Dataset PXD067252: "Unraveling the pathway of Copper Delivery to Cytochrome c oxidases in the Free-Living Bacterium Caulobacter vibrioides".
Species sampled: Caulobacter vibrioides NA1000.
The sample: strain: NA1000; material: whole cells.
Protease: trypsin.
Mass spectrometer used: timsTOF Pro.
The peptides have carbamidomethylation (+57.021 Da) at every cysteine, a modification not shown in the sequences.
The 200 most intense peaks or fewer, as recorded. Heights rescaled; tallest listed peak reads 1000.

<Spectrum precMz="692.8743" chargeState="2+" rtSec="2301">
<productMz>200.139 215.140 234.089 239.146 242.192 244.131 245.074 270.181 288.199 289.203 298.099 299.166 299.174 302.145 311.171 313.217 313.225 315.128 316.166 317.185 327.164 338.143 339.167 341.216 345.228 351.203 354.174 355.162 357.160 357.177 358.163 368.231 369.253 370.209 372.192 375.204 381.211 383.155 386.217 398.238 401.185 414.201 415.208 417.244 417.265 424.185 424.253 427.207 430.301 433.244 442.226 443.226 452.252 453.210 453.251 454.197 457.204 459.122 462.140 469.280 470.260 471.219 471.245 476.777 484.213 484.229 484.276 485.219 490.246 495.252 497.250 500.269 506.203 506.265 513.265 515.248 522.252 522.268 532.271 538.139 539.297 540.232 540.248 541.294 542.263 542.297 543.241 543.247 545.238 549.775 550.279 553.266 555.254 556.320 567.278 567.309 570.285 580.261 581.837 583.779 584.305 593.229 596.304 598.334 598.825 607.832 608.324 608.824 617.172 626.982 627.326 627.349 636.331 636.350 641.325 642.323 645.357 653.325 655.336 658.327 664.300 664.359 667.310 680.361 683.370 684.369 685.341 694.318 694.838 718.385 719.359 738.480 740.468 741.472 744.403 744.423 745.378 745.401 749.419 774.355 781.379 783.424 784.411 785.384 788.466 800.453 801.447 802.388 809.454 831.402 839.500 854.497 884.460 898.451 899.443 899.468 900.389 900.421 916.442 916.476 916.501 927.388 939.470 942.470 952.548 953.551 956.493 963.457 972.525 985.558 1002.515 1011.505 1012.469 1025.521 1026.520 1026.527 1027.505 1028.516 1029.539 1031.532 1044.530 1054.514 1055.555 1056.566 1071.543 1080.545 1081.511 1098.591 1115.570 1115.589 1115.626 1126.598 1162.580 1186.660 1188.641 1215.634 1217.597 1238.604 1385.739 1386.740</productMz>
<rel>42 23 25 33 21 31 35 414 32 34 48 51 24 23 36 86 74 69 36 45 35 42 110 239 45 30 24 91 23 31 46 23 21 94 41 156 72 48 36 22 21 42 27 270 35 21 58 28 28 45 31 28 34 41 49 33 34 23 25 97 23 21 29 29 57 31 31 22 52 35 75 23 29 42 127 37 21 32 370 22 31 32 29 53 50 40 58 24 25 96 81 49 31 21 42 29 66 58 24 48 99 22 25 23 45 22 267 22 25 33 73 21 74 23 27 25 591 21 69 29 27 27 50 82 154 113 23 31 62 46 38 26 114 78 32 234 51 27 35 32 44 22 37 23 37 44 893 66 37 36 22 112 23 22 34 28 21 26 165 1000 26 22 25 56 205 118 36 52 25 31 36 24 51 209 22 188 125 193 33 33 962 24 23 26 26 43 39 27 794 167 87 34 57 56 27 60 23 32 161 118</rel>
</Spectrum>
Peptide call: GLVAQDGVLDELR
Certainty: confident, 99%
Modified residues: none | Formula: C59H101N17O21 | Error: -1.3 ppm | Explained intensity: 46% | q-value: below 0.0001 | From protein: GumN superfamily protein (CCNA_00733, A0A0H3C5F2) | Location: 289-301 | Order taken from the database: L2-V3, L12-R13
Assigned peaks: 916.476 (y8); 1044.530 (y9); 801.447 (y7); 1115.570 (y10); 645.357 (y5); 270.181 (b3); 532.271 (y4); 417.244 (y3); 341.216 (b4); 744.423 (y6); 1027.505 (y9-NH3); 584.305 (b6); 469.280 (b5); 549.775 (y10-NH3(2+)); 550.279 (y10-NH3(2+)+i); 313.225 (a4); 315.128 (internal AQD); 358.163 (internal LDE); 598.825 (y11-H2O(2+)); 414.201 (internal VAQD); 567.278 (b6-NH3); 515.248 (y4-NH3); 784.411 (y7-NH3); 245.074 (internal DE); 452.252 (b5-NH3); 899.443 (y8-NH3); 288.199 (y2); 471.245 (internal LDEL); 641.325 (b7); 664.359 (y12(2+)); 299.174 (internal VAQ); 898.451 (y8-H2O); 627.349 (y5-H2O)
Likely interfering peptide: ELNLNGPSWPMK [z=2] - 357.177 (b3); 375.204 (y3); 470.260 (b4); 802.388 (y7)